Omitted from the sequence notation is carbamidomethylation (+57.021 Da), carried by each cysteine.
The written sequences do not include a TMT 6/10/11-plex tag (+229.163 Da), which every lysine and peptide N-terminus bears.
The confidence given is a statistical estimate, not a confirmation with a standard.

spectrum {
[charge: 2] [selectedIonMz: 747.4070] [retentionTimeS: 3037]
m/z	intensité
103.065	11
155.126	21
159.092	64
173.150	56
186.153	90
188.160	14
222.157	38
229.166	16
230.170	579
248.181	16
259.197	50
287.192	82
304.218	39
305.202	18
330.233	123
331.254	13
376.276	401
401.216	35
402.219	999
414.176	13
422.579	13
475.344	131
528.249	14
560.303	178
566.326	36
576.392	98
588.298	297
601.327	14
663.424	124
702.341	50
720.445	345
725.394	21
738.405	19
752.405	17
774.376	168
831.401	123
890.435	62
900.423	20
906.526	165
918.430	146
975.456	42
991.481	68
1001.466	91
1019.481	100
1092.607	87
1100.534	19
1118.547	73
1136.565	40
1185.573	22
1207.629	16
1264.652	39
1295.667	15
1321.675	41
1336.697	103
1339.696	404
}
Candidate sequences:
#1 GDWWGSTVK [high, 99%]
Elemental formula: C64[13C]8H106N14[15N]2O18
Precursor error: -5.7 ppm
Backbone bonds with an ion: 8 of 8
From protein: pancreatic elastase (cela1.6, Q6AZC0)
Location: 190-198
Neutral mass: 1492.799 Da
Order taken from the database: none
Labelled peaks:
376.276: y1
475.344: y2
576.392: y3
663.424: y4
720.445: y5
906.526: y6
1092.607: y7
1207.629: y8
287.192: b1
402.219: b2
588.298: b3
774.376: b4
831.401: b5
918.430: b6
1019.481: b7
1118.547: b8
900.423: b6-H2O
1001.466: b7-H2O
1100.534: b8-H2O
259.197: a1
560.303: a3
890.435: a6
991.481: a7
738.405: p-H2O^2
159.092: W immonium
230.170: intact tag

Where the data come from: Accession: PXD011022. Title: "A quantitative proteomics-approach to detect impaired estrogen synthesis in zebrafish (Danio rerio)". Sample: Danio rerio. Conditions of this sample: material: testis; time: 21 days exposure. Digestion protease: trypsin. Mass spectrometer: Q Exactive.